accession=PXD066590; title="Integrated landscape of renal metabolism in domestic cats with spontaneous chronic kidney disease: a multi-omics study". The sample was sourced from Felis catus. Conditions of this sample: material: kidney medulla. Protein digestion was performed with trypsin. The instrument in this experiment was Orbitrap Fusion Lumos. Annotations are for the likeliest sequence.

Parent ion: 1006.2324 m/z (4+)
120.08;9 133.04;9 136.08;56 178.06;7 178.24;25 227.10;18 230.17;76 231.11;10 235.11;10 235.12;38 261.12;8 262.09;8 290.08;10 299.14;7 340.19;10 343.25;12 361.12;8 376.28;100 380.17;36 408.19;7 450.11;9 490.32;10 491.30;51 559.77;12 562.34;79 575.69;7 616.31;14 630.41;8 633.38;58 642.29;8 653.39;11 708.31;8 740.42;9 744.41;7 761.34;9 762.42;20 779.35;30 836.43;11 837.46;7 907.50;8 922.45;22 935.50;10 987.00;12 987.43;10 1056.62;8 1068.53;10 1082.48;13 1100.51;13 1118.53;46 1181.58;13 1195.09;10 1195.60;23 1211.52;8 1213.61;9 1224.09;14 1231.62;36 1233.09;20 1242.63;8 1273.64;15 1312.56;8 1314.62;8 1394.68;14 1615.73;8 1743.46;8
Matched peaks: 376.28 [y1 +K[+229.1629]], 491.30 [y2 +D], 562.34 [y3 +A], 633.38 [y4 +A], 762.42 [y5 +E], 922.45 [y6 +C[+57.0215]], 1082.48 [y7 +C[+57.0215]], 1211.52 [y8 +E], 1312.56 [y9 +T], 1615.73 [y12 +GVF], 987.00 [y13++ +K[+229.1629]], 1068.53 [y14++ +Y], 1233.09 [y17++ +AEE], 1314.62 [y18++ +Y], 235.12 [b2 +HP], 708.31 [b5 +YFY], 779.35 [b6 +A], 1118.53 [b9 +PEL], 559.77 [b9++], 1231.62 [b10 +L], 616.31 [b10++], 1394.68 [b11 +Y], 744.41 [y5-H2O], 380.17 [b3-H2O], 761.34 [b6-H2O], 987.43 [b8-H2O], 1100.51 [b9-H2O], 1213.61 [b10-H2O], 1195.09 [b17-H2O++], 1195.60 [b17-NH3++], 1224.09 [b18-NH3++], 1273.64 [b19-NH3++], 227.10 [internal PE], 235.11 [internal YA], 261.12 [internal PY], 262.09 [internal EC[+57.0215]-CO], 290.08 [internal EC[+57.0215]], 340.19 [internal PEL], 361.12 [internal C[+57.0215]EA], 408.19 [internal PYF], 450.11 [internal EC[+57.0215]C[+57.0215]], 642.29 [internal PYFYA], 120.08 [immonium F], 133.04 [immonium C(cam)], 136.08 [immonium Y], 230.17 [cleaved tag]
Possible identities: {"HPYFYAPELLYYAEEYK[+229.1629]GVFTEC[+57.0215]C[+57.0215]EAADK[+229.1629]": "99%"}
PTMs: a TMT 6/10/11-plex tag on K17, carbamidomethylation on C23, carbamidomethylation on C24 and a TMT 6/10/11-plex tag on K29
Molecular formula: C181[13C]8H267N37[15N]2O54S2
Bond coverage: 19 of 28
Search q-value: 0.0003
From protein: Albumin (ALB, P49064)
Precursor neutral mass: 4020.900 Da